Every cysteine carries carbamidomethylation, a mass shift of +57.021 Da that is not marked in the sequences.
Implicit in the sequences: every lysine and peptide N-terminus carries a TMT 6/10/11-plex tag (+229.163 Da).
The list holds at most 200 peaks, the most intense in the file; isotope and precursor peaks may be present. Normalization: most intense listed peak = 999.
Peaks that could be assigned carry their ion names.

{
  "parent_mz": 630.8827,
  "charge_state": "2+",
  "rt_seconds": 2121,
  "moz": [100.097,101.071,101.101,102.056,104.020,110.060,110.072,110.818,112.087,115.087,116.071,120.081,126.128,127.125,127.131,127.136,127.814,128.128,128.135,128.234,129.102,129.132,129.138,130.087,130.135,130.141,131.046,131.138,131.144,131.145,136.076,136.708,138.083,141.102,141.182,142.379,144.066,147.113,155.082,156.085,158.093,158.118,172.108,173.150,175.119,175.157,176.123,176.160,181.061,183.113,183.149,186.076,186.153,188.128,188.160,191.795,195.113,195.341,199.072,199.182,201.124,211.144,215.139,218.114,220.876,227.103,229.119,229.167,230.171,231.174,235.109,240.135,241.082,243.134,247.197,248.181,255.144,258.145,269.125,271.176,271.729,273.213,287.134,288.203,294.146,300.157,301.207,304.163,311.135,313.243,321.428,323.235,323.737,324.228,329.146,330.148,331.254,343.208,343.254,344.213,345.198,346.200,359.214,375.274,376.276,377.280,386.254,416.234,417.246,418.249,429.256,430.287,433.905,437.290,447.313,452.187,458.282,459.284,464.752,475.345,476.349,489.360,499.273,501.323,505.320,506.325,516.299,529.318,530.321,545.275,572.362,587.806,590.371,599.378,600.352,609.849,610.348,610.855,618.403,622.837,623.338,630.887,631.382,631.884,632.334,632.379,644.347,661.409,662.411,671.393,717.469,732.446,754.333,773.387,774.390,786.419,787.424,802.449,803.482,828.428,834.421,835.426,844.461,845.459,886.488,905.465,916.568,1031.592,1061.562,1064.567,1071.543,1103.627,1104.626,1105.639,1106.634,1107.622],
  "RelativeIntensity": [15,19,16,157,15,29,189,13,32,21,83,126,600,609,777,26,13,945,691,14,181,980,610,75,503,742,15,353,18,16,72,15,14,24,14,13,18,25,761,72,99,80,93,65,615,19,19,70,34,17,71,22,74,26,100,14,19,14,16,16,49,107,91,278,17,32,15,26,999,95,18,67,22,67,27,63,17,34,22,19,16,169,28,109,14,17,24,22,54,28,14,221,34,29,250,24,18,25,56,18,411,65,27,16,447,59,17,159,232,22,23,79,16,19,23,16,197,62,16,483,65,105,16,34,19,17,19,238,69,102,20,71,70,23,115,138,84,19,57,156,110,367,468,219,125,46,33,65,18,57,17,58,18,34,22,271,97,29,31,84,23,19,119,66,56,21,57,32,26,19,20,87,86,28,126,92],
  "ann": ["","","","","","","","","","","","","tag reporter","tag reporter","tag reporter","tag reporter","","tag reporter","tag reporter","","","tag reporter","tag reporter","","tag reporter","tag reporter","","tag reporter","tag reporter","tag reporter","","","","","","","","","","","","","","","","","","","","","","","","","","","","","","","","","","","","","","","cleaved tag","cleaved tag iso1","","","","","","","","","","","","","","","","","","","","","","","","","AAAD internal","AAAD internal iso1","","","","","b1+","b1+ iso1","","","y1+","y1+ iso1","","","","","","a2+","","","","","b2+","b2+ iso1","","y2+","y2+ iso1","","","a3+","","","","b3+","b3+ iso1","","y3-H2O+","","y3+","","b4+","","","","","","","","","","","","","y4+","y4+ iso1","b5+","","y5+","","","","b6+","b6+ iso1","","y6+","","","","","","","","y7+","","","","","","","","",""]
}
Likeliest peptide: DLAAADVK
Chance of being right: 99%
Mods: only the fixed ones; Monoisotopic mass: 1259.7491 Da; Mass error: +1.4 ppm; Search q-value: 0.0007; Species: Mus musculus; Order not fixed by the main ion series: none

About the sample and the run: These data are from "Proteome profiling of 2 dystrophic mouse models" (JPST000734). Organism of origin: Mus musculus. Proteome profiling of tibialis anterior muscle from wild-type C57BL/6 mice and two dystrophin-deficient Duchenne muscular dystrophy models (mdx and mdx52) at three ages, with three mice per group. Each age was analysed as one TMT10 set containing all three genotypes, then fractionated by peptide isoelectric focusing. Sample details: strain: C57BL/6 background; material: tibialis anterior muscle; health: mixed: healthy and Duchenne muscular dystrophy models; multiplexed genotypes: wild type, mdx, mdx52 (3 mice each); fraction: IEF fraction 25. Peptides were generated by digestion with trypsin. MS instrument: Q Exactive | fragmentation: HCD.